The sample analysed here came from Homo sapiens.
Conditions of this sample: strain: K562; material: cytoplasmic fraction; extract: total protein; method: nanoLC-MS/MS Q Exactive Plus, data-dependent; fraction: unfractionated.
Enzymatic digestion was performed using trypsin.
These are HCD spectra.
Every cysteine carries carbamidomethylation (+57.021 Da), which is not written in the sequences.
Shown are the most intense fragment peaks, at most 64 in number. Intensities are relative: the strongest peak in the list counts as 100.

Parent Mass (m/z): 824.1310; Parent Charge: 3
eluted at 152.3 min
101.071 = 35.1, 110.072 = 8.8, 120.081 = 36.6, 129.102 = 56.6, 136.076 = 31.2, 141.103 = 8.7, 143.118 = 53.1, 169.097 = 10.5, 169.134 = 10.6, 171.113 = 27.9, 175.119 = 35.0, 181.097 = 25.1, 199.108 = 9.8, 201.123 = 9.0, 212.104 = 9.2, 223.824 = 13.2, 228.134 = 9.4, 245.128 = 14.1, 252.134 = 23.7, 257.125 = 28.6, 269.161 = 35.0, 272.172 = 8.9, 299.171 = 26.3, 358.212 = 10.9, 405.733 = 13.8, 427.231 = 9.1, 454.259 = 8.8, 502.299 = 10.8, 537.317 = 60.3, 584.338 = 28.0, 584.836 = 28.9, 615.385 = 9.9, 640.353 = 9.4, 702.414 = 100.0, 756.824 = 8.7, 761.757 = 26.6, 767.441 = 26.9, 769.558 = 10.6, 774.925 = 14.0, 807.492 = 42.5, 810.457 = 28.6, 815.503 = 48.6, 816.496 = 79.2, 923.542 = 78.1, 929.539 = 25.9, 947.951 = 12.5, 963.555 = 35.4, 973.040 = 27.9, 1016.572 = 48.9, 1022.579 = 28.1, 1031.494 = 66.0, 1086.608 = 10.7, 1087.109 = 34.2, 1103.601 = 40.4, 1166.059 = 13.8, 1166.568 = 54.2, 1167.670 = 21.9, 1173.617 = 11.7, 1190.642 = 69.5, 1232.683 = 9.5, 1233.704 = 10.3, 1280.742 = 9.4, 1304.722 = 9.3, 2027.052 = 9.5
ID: AVQQVQRLPFLSSSNLSLDVLR
Confidence: 0.99
Formula: C109H184N32O33
Bonds covered: 16 of 21
Organism: Homo sapiens
Neutral mass: 2469.371 Da
Residues whose order the peaks leave open: A1-V2, Q6-R7, P9-F10, D19-L21
Fragment assignments: 101.071 is Imm-Q | 120.081 is Imm-F | 143.118 is a2 | 171.113 is b2 | 175.119 is y1 | 201.123 is internal LS | 228.134 is internal VQ | 245.128 is internal PF | 257.125 is internal QQ | 299.171 is b3 | 358.212 is internal LPF | 405.733 is b7++ | 427.231 is b4 | 502.299 is y4 | 584.338 is b10++ | 584.836 is b10++ iso1 | 615.385 is y5 | 702.414 is y6 | 810.457 is b7 | 815.503 is y7 | 923.542 is b8 | 929.539 is y8 | 973.040 is y17++ | 1016.572 is y9 | 1022.579 is y18++ | 1086.608 is y19++ | 1103.601 is y10 | 1167.670 is b10 | 1173.617 is y11-NH3 | 1190.642 is y11 | 1280.742 is b11